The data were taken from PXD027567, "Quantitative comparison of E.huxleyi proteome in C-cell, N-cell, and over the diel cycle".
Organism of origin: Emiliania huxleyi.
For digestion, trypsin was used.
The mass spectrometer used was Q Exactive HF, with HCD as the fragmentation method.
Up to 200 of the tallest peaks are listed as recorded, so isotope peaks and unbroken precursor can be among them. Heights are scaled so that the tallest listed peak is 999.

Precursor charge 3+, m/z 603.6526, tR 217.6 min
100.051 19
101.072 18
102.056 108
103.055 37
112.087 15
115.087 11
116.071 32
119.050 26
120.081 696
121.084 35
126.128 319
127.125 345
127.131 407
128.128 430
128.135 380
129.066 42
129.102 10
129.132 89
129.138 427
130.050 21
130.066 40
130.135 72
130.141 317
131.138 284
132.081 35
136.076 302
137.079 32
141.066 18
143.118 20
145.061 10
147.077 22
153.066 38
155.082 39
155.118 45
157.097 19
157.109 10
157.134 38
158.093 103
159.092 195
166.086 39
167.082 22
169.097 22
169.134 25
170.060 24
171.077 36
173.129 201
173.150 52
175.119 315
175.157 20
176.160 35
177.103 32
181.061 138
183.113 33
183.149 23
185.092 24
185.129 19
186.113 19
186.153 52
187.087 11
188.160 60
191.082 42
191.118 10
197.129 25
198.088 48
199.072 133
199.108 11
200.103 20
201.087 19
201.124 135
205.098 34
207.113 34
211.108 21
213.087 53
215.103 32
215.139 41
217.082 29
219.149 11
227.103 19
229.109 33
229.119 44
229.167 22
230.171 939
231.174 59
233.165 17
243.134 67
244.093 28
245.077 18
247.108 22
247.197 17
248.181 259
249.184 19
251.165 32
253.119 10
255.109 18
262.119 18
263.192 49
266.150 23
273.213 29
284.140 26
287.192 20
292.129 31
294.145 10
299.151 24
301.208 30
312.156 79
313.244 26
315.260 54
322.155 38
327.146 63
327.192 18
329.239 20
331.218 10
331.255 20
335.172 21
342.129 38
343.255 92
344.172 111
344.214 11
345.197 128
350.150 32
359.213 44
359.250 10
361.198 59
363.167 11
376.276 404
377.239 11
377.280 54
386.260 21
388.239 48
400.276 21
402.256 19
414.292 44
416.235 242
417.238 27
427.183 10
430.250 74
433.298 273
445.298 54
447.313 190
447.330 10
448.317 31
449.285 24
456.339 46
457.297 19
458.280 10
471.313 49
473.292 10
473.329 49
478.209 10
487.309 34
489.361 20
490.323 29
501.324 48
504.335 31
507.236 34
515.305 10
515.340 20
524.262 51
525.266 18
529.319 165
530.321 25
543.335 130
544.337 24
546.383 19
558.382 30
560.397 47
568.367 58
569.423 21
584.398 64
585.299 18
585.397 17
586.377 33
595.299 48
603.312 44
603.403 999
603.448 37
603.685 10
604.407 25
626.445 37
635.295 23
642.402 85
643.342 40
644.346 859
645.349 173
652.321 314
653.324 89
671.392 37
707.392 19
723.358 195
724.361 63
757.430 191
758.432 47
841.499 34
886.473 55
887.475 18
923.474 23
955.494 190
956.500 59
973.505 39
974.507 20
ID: (tmt)-DAIDLESIAGAYWR, probability 0.99
PTMs: a TMT 6/10/11-plex tag on the N-terminus
Calculated mass: 1807.9308 Da
Mass error: +2.9 ppm
Neutral mass: 1807.936 Da
Order not shown by the fragments: none
Annotation: 175.119 (y1); 361.198 (y2); 524.262 (y3); 595.299 (y4); 652.321 (y5); 723.358 (y6); 923.474 (y8); 345.197 (b1); 416.235 (b2); 529.319 (b3); 644.346 (b4); 757.430 (b5); 886.473 (b6); 973.505 (b7); 157.109 (y1-H2O); 158.093 (y1-NH3); 344.172 (y2-NH3); 507.236 (y3-NH3); 635.295 (y5-NH3); 955.494 (b7-H2O); 388.239 (a2); 501.324 (a3); 200.103 (internal-AGA); 292.129 (internal-GAY); 363.167 (internal-AGAY); 478.209 (internal-GAYW); 102.056 (imm E); 112.087 (imm R-NH3); 136.076 (imm Y); 159.092 (imm W); 230.171 (cleaved tag); 126.128 (tag reporter); 127.125 (tag reporter); 127.131 (tag reporter); 128.128 (tag reporter); 128.135 (tag reporter); 129.132 (tag reporter); 129.138 (tag reporter); 130.135 (tag reporter); 130.141 (tag reporter); 131.138 (tag reporter); 137.079 (imm Y 13C); 231.174 (cleaved tag 13C); 417.238 (b2 13C); 525.266 (y3 13C); 530.321 (b3 13C); 645.349 (b4 13C); 653.324 (y5 13C); 724.361 (y6 13C); 758.432 (b5 13C); 887.475 (b6 13C); 956.500 (b7-H2O 13C); 974.507 (b7 13C)